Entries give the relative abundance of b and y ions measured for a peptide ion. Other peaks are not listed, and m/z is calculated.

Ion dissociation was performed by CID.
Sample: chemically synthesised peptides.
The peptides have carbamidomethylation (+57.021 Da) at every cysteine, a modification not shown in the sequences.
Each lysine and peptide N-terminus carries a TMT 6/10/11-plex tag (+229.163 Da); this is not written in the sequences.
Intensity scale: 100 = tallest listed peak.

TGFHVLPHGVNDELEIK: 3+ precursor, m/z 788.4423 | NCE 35
(488.2816,1) "y6++"
(491.2896,5) "b7++"
(588.3298,1) "b9++"
(637.8640,11) "b10++"
(694.8854,10) "b11++"
(740.4039,49) "y11++"
(752.3989,22) "b12++"
(771.4351,31) "b5+"
(796.9459,4) "y12++"
(846.4801,2) "y13++"
(860.5291,23) "y5+"
(873.4623,11) "b14++"
(884.5192,100) "b6+"
(915.0096,2) "y14++"
(937.9836,13) "b15++"
(975.5560,10) "y6+"
(981.5719,2) "b7+"
(988.5438,1) "y15++"
(994.5256,18) "b16++"
(1017.0545,2) "y16++"
(1089.5989,21) "y7+"
(1118.6309,6) "b8+"
(1188.6674,6) "y8+"
(1245.6888,25) "y9+"
(1382.7477,3) "y10+"
(1479.8004,8) "y11+"

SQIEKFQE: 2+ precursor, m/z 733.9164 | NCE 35
(317.2022,10) "b1+"
(445.2608,17) "b2+"
(511.7896,1) "y6++"
(522.8263,37) "b5++"
(558.3448,12) "b3+"
(575.8189,6) "y7++"
(596.3605,46) "b6++"
(660.3898,100) "b7++"
(687.3875,27) "b4+"
(780.4453,26) "y4+"
(909.4879,22) "y5+"
(1022.5720,19) "y6+"
(1044.6454,3) "b5+"
(1150.6306,9) "y7+"
(1191.7137,4) "b6+"

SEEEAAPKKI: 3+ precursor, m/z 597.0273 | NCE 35
(317.2022,4) "b1+"
(446.2448,11) "b2+"
(472.3389,100) "y4++"
(489.3598,8) "y2+"
(507.8574,30) "y5++"
(543.3760,38) "y6++"
(575.2874,16) "b3+"
(607.8973,15) "y7++"
(650.8611,10) "b8++"
(672.4186,14) "y8++"
(704.3300,31) "b4+"
(736.9399,8) "y9++"
(775.3671,24) "b5+"
(846.4042,35) "b6+"
(943.4570,16) "b7+"
(1014.7076,2) "y5+"

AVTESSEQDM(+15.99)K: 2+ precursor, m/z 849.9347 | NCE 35
(301.2073,10) "b1+"
(376.2757,20) "y1+"
(400.2757,20) "b2+"
(501.3234,10) "b3+"
(523.3112,40) "y2+"
(630.3660,40) "b4+"
(638.3381,20) "y3+"
(650.3004,20) "y9++"
(717.3980,40) "b5+"
(766.3967,10) "y4+"
(804.4301,30) "b6+"
(933.4727,10) "b7+"
(1061.5312,10) "b8+"
(1069.5033,20) "y7+"
(1176.5582,100) "b9+"
(1299.5936,20) "y9+"

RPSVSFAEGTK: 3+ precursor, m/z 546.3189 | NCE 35
(239.1653,1) "y2++"
(285.6817,3) "b3++"
(335.2159,2) "b4++"
(376.2757,31) "y1+"
(378.7319,15) "b5++"
(386.2713,5) "b1+"
(452.2661,42) "b6++"
(477.3234,23) "y2+"
(483.3241,1) "b2+"
(484.7661,1) "y7++"
(487.7847,84) "b7++"
(534.3448,100) "y3+"
(552.3060,10) "b8++"
(580.8167,36) "b9++"
(626.3428,2) "y10++"
(631.3406,18) "b10++"
(663.3875,40) "y4+"
(669.4245,3) "b4+"
(734.4246,21) "y5+"
(756.4565,7) "b5+"
(881.4930,4) "y6+"
(903.5250,7) "b6+"
(968.5250,3) "y7+"
(974.5621,7) "b7+"
(1103.6046,2) "b8+"

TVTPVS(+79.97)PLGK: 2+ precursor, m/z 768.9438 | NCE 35
(331.2179,8) "b1+"
(376.2757,13) "y1+"
(430.2863,12) "b2+"
(433.2972,11) "y2+"
(455.2540,3) "y6++"
(503.7804,2) "y7++"
(531.3340,31) "b3+"
(546.3813,1) "y3+"
(554.3043,1) "y8++"
(603.8384,3) "y9++"
(628.3867,2) "b4+"
(643.4340,100) "y4+"
(727.4551,10) "b5+"
(810.4324,4) "y5+"
(894.4535,2) "b6+"
(909.5008,9) "y6+"
(991.5063,3) "b7+"
(1006.5536,18) "y7+"
(1104.5903,6) "b8+"
(1107.6012,6) "y8+"
(1161.6118,5) "b9+"
(1206.6697,2) "y9+"

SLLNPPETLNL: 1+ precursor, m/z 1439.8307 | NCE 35
(430.2863,2) "b2+"
(543.3704,15) "b3+"
(657.4133,65) "b4+"
(686.3719,4) "y6+"
(754.4661,7) "b5+"
(783.4247,100) "y7+"
(851.5188,1) "b6+"
(897.4677,6) "y8+"
(980.5614,18) "b7+"
(1010.5517,2) "y9+"
(1081.6091,25) "b8+"
(1123.6357,2) "y10+"
(1194.6931,43) "b9+"
(1308.7361,83) "b10+"